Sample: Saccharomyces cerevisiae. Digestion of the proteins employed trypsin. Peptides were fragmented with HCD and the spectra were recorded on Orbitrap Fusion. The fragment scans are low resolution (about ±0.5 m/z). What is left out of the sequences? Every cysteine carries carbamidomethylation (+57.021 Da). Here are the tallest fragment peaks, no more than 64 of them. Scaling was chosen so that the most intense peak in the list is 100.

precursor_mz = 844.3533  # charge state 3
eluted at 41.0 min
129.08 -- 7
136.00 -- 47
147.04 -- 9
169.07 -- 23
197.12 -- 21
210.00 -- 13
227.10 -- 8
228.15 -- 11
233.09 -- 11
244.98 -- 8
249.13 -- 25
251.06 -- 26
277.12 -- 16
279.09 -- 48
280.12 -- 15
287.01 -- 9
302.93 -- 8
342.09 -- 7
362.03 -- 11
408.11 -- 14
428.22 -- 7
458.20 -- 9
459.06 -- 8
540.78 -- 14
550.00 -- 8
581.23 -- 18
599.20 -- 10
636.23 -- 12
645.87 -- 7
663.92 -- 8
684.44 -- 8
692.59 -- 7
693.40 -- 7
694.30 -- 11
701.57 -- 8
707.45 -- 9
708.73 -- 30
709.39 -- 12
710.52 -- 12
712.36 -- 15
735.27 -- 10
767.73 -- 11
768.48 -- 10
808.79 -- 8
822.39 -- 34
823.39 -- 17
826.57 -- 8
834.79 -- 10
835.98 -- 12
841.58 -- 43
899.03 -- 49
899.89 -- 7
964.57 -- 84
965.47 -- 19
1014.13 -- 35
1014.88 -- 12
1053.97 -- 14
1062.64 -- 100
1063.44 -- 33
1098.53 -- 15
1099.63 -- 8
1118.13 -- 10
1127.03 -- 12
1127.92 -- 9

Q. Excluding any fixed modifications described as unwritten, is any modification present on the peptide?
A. No modification to report.

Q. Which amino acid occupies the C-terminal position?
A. K (lysine).

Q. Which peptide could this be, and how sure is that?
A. YDEPVMDFDESRPNENCTNAK
Assignment confidence: 99%

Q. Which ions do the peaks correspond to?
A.
* 129.08 = y1-H2O
* 136.00 = immonium Y
* 147.04 = y1
* 251.06 = a2
* 279.09 = b2
* 408.11 = b3
* 645.87 = y11²⁺
* 707.45 = y6
* 708.73 = y18³⁺
* 735.27 = b6
* 767.73 = y13²⁺
* 841.58 = y14²⁺
* 899.03 = y15²⁺
* 964.57 = y16²⁺
* 1014.13 = y17²⁺
* 1062.64 = y18²⁺
* 1118.13 = y19-H2O²⁺
* 1127.03 = y19²⁺

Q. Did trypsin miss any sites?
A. No missed sites.

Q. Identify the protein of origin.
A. Protein STE12 (STE12, P13574), residues 410 to 430.